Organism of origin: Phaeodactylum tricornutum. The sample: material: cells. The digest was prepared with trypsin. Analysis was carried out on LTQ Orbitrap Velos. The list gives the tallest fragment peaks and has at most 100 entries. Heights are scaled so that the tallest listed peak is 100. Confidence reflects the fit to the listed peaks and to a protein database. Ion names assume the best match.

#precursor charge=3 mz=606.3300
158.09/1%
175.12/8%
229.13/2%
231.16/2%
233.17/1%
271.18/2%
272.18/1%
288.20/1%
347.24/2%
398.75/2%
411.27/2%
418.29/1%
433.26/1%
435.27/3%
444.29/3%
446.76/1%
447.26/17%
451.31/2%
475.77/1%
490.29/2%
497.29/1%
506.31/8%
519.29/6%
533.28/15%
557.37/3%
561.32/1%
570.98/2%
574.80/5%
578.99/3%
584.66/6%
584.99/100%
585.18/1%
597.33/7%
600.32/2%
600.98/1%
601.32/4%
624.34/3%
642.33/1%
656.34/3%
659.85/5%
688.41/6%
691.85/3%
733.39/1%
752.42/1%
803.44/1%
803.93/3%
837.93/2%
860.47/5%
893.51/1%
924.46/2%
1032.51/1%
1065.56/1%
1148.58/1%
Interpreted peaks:
y1 +R	175.12
y2 +L	288.20
y3 +F	435.27
y4 +A	506.31
y6 +M[Oxidation]V	752.42
y8 +GD	924.46
b1++ +[iTRAQ8plex]-R	231.16
b5	893.51
b5++	447.26
b6++ +G	475.77
b7 +D	1065.56
b7++	533.28
b9++ +M[Oxidation]V	656.34
b10++ +A	691.85
y1-NH3	158.09
y2-NH3	271.18
y6-CH4SO	688.41
y7-CH4SO	803.44
y8-CH4SO	860.47
y10-CH4SO	1032.51
b2-NH3	557.37
p-CH4SO+++	584.99
p-H2O+++	600.32
Candidate peptides:
1) [iTRAQ8plex]-RLFGDGDM[Oxidation]VAFLR: 99%
Monoisotopic mass: 1815.9608 Da
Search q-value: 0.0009
Protein's organism: Phaeodactylum tricornutum
Precursor neutral mass: 1815.968 Da
Residues whose order the peaks leave open: L2-D5, M8-V9